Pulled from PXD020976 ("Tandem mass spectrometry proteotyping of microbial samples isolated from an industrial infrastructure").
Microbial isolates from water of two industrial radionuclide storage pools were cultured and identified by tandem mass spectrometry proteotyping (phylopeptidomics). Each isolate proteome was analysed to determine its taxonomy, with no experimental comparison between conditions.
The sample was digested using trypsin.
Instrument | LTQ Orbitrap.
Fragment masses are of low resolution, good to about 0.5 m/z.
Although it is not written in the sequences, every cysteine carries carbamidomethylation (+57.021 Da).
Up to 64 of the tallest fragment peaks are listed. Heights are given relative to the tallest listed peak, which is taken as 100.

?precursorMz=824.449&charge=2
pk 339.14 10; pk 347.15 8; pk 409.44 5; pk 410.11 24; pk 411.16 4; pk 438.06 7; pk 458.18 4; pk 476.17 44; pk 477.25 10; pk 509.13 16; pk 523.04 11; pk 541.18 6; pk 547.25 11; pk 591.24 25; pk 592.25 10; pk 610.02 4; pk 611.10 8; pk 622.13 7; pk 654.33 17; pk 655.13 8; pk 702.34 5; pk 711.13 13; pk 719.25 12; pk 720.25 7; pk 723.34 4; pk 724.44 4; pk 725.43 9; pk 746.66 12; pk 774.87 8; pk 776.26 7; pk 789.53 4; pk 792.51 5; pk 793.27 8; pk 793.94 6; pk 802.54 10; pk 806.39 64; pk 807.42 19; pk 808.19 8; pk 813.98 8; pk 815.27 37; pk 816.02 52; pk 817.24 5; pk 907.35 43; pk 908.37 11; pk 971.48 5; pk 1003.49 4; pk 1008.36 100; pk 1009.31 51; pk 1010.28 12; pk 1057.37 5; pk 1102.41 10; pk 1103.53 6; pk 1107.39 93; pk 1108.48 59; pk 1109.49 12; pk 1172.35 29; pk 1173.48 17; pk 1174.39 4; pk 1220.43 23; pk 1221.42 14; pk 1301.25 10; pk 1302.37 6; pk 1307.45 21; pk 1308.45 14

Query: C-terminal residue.
Arginine (R)

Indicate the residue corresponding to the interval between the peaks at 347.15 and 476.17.
The interval measures 129.02 and matches glutamate (E), residue mass 129.04.

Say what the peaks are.
- y3, 347.15
- y4, 476.17
- y5, 591.24
- y6, 719.25
- y7, 806.39
- y8, 907.35
- y9, 1008.36
- y10, 1107.39
- y11, 1220.43
- y12, 1307.45
- y12++, 654.33
- y13++, 711.13
- y14++, 746.66
- y15++, 774.87
- b6, 541.18
- b11, 1057.37
- b12, 1172.35
- y4-H2O, 458.18
- b5-H2O, 410.11
- b6-H2O, 523.04
- b7-H2O, 622.13
- b8-H2O, 723.34
- precursor-H2O++, 815.27
- b5-H2O 13C, 411.16
- y4 13C, 477.25
- y5 13C, 592.25
- y6 13C, 720.25
- y7 13C, 807.42
- y8 13C, 908.37
- y9 13C, 1009.31
- y10 13C, 1108.48
- b12 13C, 1173.48
- y11 13C, 1221.42
- y12 13C, 1308.45

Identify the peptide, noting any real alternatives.
VGALSIVTTSKDEATR 99%

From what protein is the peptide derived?
Aminotransferase (C0Q88_06925, A0A2N4TXH7, Ralstonia pickettii), residues 257 to 272; number of other genes with the same peptide: 2.

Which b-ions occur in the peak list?
b6, b11 and b12.